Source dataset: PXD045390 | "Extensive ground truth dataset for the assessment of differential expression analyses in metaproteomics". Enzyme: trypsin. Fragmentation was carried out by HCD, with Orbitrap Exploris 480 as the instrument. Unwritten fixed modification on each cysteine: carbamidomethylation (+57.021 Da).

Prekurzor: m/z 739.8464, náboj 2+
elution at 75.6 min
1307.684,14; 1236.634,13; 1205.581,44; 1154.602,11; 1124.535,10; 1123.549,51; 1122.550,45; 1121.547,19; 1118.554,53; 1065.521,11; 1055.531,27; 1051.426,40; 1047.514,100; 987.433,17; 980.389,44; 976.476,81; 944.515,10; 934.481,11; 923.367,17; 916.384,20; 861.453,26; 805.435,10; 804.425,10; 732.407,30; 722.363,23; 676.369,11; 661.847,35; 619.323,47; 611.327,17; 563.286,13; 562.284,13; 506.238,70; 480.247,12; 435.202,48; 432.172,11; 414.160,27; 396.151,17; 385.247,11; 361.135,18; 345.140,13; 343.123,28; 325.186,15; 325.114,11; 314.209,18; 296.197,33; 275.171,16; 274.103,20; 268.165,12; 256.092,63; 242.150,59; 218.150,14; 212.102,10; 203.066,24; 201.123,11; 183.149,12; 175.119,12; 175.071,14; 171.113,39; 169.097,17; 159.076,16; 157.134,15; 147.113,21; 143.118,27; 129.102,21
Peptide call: DSASAADELLACQK - 0.99
PTMs: only the fixed ones; Chemical formula: C59H99N17O25S; Monoisotopic mass: 1477.6719 Da; Precursor error: +4.3 ppm; Matched intensity: 49%; Cleavages seen: 12 of 13; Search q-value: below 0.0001; Observed mass: 1477.678 Da
Peaks accounted for: 129.102 (y1-H2O) | 147.113 (y1) | 159.076 (internal SA) | 175.071 (a2) | 203.066 (b2) | 256.092 (b3-H2O) | 274.103 (b3) | 275.171 (y2) | 343.123 (b4-H2O) | 345.140 (internal SAAD) | 361.135 (b4) | 414.160 (b5-H2O) | 432.172 (b5) | 435.202 (y3) | 506.238 (y4) | 619.323 (y5) | 732.407 (y6) | 861.453 (y7) | 976.476 (y8) | 1047.514 (y9) | 1118.554 (y10) | 1205.581 (y11)
Apparently also in the isolation window: LSLIAGPCQM[+15.9949]ESR, charge 2, m/z 739.36; its peaks: 175.119 (y1) | 201.123 (b2) | 314.209 (b3) | 923.367 (y7) | 980.389 (y8) | 1051.426 (y9)